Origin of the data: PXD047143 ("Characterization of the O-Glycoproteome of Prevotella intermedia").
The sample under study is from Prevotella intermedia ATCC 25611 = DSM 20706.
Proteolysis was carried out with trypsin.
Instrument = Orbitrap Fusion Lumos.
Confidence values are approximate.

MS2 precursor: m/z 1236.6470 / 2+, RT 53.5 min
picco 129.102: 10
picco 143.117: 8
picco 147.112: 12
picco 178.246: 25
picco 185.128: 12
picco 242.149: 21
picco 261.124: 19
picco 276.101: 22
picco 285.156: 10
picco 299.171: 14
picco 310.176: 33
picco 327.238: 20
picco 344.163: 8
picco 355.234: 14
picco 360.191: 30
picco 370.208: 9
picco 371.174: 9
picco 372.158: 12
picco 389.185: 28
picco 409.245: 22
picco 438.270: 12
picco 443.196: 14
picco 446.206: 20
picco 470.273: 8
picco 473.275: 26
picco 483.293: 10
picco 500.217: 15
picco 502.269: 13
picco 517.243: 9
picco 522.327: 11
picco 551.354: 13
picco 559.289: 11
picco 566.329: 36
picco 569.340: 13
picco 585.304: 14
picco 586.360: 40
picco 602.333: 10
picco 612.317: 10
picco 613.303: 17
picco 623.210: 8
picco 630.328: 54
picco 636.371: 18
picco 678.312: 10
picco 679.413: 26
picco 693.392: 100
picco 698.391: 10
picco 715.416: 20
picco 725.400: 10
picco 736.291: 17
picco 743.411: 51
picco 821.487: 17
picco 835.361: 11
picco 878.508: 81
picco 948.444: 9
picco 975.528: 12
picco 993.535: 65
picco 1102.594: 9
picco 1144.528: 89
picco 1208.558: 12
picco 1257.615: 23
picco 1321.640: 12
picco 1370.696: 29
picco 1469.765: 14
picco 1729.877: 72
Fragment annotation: 147.112 = y1 +K | 310.176 = y2 +Y | 409.245 = y3 +V | 522.327 = y4 +I | 636.371 = y5 +N | 693.392 = y6 +G | 821.487 = y7 +K | 878.508 = y8 +G | 993.535 = y9 +D | 1144.528 = y10 +C[Trioxidation] | 1257.615 = y11 +I | 1370.696 = y12 +L | 1469.765 = y13 +V | 1729.877 = y15 +PY | 185.128 = b2 +AL | 242.149 = b3 +G | 355.234 = b4 +I | 483.293 = b5 +Q | 630.328 = b6 +M[Oxidation] | 743.411 = b7 +I | 1102.594 = b10 +PYV | 129.102 = y1-H2O | 975.528 = y9-H2O | 566.329 = b6-CH4SO | 612.317 = b6-H2O | 613.303 = b6-NH3 | 679.413 = b7-CH4SO | 725.400 = b7-H2O | 327.238 = a4 | 602.333 = a6 | 715.416 = a7 | 261.124 = internal-M[Oxidation]I | 276.101 = internal-QM[Oxidation] | 285.156 = internal-GNI | 299.171 = internal-GIQ | 360.191 = internal-PYV | 389.185 = internal-IQM[Oxidation] | 446.206 = internal-GIQM[Oxidation] | 473.275 = internal-IPYV | 502.269 = internal-IQM[Oxidation]I | 586.360 = internal-PYVLI
Putative IDs:
1) ALGIQM[Oxidation]IPYVLIC[Trioxidation]DGKGNIVYK | 90%
Mods: oxidation on M6 and trioxidation on C13
Chemical formula: C111H182N26O33S2
Calculated monoisotopic mass: 2471.2804 Da
Explained intensity: 81%
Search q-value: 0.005
Order not fixed by the main ion series: A1-L2, P8-Y9